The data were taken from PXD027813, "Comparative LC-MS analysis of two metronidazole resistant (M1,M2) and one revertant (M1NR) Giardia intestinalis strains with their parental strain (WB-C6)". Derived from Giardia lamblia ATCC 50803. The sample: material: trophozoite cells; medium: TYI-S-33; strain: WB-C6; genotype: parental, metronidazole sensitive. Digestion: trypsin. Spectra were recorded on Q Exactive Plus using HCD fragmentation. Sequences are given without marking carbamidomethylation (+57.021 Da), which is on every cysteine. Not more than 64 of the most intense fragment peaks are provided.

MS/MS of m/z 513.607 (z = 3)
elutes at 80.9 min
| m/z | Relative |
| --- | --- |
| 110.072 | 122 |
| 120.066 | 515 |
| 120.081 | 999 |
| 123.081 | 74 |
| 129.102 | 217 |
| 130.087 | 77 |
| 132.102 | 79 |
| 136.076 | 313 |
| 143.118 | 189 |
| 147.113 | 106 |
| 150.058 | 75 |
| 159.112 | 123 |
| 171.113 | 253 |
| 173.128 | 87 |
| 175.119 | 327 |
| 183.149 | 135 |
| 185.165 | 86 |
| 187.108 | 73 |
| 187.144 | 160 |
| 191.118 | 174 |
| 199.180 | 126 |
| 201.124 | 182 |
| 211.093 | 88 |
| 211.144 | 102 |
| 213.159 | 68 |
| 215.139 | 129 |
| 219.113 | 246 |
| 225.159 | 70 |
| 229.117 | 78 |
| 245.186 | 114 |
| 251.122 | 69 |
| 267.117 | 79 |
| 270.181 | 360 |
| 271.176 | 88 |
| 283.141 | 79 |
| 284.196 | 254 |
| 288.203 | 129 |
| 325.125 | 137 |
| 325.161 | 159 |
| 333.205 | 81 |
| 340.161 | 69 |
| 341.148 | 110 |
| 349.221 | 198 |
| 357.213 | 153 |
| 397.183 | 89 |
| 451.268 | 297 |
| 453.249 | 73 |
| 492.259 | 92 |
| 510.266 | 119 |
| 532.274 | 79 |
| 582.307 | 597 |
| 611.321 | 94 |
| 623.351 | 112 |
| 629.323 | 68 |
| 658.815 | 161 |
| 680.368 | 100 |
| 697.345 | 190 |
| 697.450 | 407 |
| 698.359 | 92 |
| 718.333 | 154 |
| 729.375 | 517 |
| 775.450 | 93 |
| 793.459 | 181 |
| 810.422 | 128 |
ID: KEVPENLFMYLR - 99%
Mods: none; Chemical formula: C71H111N17O19S; Matched intensity: 35%; Bond coverage: 7 of 11; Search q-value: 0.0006; Residues whose order the peaks leave open: K1-V3, P4-N6
Fragment annotation: immonium F = 120.081 | immonium Y = 136.076 | y1 = 175.119 | y2-NH3 = 271.176 | y4-NH3++ = 283.141 | y2 = 288.203 | internal-PEN = 341.148 | b3 = 357.213 | y3 = 451.268 | y4 = 582.307 | b6 = 697.345 | y5 = 729.375